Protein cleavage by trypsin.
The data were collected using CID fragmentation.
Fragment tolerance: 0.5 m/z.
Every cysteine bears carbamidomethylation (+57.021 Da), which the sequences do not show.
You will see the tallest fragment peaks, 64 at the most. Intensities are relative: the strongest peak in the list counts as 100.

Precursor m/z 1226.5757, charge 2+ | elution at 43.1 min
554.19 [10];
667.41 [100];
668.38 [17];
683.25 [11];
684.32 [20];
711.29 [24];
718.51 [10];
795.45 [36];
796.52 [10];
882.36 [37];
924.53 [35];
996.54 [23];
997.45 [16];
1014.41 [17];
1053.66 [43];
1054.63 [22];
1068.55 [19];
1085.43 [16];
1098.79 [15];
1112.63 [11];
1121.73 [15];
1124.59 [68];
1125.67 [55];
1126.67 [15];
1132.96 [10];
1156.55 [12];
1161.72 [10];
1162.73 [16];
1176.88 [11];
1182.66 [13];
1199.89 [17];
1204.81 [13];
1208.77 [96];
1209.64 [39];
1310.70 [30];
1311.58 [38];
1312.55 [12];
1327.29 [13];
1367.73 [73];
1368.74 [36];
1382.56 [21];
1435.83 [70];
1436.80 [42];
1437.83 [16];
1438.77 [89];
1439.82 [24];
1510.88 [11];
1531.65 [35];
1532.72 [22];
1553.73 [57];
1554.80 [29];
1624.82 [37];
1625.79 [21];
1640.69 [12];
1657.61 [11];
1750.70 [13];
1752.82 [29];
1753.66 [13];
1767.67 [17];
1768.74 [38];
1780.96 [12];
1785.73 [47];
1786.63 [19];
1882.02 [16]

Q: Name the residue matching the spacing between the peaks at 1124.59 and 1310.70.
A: The gap equals 186.11 and corresponds to tryptophan (W), which has a residue mass of 186.08.

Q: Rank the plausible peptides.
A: QQADGAEQADAGWAEEGAPGAVPVK
ID confidence: 99%

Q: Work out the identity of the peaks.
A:
- 667.41: y7
- 1438.77: y15
- 1367.73: y14
- 1124.59: y12
- 1553.73: y16
- 1125.67: y12 iso1
- 1785.73: b18
- 1053.66: y11
- 1311.58: b13-NH3
- 1768.74: b18-NH3
- 882.36: b9-NH3
- 1624.82: y17
- 1368.74: y14 iso1
- 795.45: y9
- 924.53: y10
- 1310.70: y13
- 1752.82: y18
- 1554.80: y16 iso1
- 1439.82: y15 iso1
- 996.54: b10-H2O or y21-H2O(2+)
- 1054.63: y11 iso1
- 1625.79: y17 iso1
- 1382.56: b14-NH3
- 684.32: y14(2+)
- 1786.63: b18 iso1
- 1068.55: b11-NH3
- 1767.67: b18-H2O
- 1014.41: b10
- 668.38: y7 iso1
- 1162.73: y24(2+)
- 1085.43: b11
- 1882.02: y19
- 1098.79: y23(2+)
- 1753.66: y18 iso1
- 1640.69: b16-NH3
- 1312.55: b13-NH3 iso1
- 1657.61: b16
- 683.25: b7-NH3
- 796.52: y9 iso1
- 554.19: b6-NH3

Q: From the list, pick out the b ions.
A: b10, b11, b16 and b18.

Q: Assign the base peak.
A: The ion y7 accounts for m/z 667.41: the last 7 residues (PGAVPVK), charge 1+.

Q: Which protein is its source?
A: leucine--tRNA ligase (CHLRE_13g578451v5, A0A2K3D070), residues 682 to 706.

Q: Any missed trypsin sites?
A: Zero.